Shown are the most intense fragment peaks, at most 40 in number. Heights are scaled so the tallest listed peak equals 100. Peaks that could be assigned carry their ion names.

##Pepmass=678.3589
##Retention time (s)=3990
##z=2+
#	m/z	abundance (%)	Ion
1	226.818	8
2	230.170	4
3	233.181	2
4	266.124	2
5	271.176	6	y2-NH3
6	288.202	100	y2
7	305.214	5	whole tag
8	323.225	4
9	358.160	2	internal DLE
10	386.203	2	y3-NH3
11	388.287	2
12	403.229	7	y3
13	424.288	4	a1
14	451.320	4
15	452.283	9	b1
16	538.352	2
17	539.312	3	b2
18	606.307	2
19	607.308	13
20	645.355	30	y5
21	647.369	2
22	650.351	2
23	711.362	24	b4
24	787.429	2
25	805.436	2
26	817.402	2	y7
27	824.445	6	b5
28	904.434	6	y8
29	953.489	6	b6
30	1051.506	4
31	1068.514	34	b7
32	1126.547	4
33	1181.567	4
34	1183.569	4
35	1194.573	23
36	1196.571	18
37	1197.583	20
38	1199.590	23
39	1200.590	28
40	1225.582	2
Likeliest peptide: (+304.21)-FSGDLEDLR (prob. 99%)
Mods: a TMTpro tag on the N-terminus
Formula: C53[13C]7H95N13[15N]2O20
Calculated mass: 1354.7053 Da
Mass error: -1.5 ppm
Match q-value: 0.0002
Source protein: Transport permease protein (yadH, Q6ML89)
Organism: Bdellovibrio bacteriovorus
Measured neutral mass: 1354.703 Da
Residues the ladder does not order: G3-D4, L8-R9

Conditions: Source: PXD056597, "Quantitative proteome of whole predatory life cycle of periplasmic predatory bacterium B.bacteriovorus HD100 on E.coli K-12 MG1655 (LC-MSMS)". Sample species: Bdellovibrio bacteriovorus HD100. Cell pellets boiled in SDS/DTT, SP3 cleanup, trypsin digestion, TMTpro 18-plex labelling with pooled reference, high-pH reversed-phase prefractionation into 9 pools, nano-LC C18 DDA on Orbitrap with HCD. Recorded for this sample: strain: HD100 and K-12 MG1655; material: cell pellet; genotype: wild type; medium: Ca/HEPES buffer. The protease used was trypsin. Instrument used: Orbitrap Fusion Lumos.